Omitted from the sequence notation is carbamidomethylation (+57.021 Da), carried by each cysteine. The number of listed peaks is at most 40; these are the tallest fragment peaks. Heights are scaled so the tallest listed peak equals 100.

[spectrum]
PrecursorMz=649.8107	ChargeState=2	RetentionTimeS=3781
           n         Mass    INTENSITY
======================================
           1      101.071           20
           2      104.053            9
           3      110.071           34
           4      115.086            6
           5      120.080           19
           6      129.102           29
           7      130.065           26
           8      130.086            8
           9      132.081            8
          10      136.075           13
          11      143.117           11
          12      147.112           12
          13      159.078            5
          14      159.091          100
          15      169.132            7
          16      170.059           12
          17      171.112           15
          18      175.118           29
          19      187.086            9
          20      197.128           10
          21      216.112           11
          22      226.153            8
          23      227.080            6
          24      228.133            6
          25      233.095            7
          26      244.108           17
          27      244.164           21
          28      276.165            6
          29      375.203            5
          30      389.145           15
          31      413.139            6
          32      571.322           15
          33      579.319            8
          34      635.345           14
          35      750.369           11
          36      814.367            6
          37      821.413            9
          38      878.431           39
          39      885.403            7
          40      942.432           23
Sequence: LGWGADYM(+15.99)LTR
Chance of being right: 99%
Molecular formula: C58H87N15O17S
Calculated monoisotopic mass: 1297.6125 Da
Precursor error: -4.4 ppm
Backbone bonds with an ion: 6 of 10
Source protein: Outer membrane protein beta-barrel domain-containing protein (NITMOv2_0306, A0A0K2G798)
Residues: 163-173
Species: Nitrospira moscoviensis
Annotation:
immonium M: 104.053
immonium Y: 136.075
a2+: 143.117
immonium W: 159.091
b2+: 171.112
y1+: 175.118
y2+: 276.165
y5-CH4SO+: 635.345
y6-CH4SO+: 750.369
y6+: 814.367
y7-CH4SO+: 821.413
y8-CH4SO+: 878.431
y7+: 885.403
y8+: 942.432

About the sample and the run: Sample from Nitrospira moscoviensis. Conditions of this sample: run type: fraction series; strain: M-1; genome: NZ_CP011801.1; material: cells; medium: NOB mineral salts medium with nitrite; setting: membrane bioreactor, steady state; extract: soluble protein fraction, high pH reversed-phase fractionated; fraction: high pH fraction 6. Digested with trypsin. Mass spectrometer: Q Exactive.